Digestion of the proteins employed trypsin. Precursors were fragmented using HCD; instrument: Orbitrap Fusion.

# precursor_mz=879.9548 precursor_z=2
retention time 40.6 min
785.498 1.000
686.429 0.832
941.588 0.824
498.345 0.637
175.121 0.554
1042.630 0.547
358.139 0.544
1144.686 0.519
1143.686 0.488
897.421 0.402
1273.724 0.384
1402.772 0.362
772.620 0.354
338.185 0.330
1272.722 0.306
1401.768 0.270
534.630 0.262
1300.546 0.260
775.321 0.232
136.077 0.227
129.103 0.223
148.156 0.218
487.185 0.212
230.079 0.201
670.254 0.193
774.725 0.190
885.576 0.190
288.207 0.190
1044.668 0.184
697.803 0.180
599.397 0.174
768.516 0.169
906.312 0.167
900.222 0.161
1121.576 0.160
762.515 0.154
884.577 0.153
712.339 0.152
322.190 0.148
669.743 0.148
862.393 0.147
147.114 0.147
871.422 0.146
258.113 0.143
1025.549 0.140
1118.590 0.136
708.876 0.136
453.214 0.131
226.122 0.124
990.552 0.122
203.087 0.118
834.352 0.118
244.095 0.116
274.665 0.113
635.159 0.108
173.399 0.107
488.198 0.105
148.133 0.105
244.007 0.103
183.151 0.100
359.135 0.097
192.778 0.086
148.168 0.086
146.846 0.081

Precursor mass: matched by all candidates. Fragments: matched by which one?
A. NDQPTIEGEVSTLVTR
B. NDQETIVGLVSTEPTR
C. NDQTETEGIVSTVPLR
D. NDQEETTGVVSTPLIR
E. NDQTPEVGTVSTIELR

D = NDQEETTGVVSTPLIR.

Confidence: near certain
Peak assignments:
ion	m/z
y1	175.121
b2	230.079
internal-DQ	244.095
internal-QE	258.113
y2	288.207
b3	358.139
b4	487.185
y4	498.345
y5	599.397
y6	686.429
y7	785.498
y8	884.577
y9	941.588
y10	1042.630
y11	1143.686
y11 isotope	1144.686
y12	1272.722
y12 isotope	1273.724
y13	1401.768
y13 isotope	1402.772